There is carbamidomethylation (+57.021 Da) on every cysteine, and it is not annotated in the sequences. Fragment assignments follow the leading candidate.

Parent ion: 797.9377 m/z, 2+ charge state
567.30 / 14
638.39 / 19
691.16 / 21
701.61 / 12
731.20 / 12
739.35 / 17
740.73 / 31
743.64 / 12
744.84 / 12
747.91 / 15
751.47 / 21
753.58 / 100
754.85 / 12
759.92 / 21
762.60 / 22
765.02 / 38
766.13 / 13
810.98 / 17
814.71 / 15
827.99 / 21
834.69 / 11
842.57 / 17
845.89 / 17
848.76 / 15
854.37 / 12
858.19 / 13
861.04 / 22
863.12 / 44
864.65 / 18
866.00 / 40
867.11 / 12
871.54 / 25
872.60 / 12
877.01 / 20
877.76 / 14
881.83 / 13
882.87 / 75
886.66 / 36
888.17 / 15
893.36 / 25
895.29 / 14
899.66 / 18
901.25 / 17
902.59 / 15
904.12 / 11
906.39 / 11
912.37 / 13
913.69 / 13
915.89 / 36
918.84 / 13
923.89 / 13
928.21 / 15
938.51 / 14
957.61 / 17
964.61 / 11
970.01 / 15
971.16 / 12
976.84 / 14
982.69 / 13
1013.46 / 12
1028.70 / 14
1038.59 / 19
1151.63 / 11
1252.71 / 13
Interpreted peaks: [(567.30, "y4"), (638.39, "y5"), (751.47, "y6"), (864.65, "y7"), (1038.59, "y9"), (1151.63, "y10"), (1252.71, "y11"), (691.16, "y12²⁺"), (740.73, "y13²⁺"), (957.61, "b9"), (1028.70, "b10")]
Peptide matches:
1. DVKTLSSLLAKYQE: probable, 90%
Theoretical neutral mass: 1593.8614 Da
Mass error: -0.3 ppm
Intensity explained: 16%
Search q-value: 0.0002
Measured neutral mass: 1593.861 Da
Residues whose order the peaks leave open: K11-E14

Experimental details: This one is from Schizosaccharomyces pombe OY26. Sample conditions: strain: oy26; material: whole cell lysate; extract: in-gel digest with AspN. Digestion: Asp-N. Data were collected with CID fragmentation on LTQ Orbitrap Elite. Fragment tolerance: 0.5 m/z.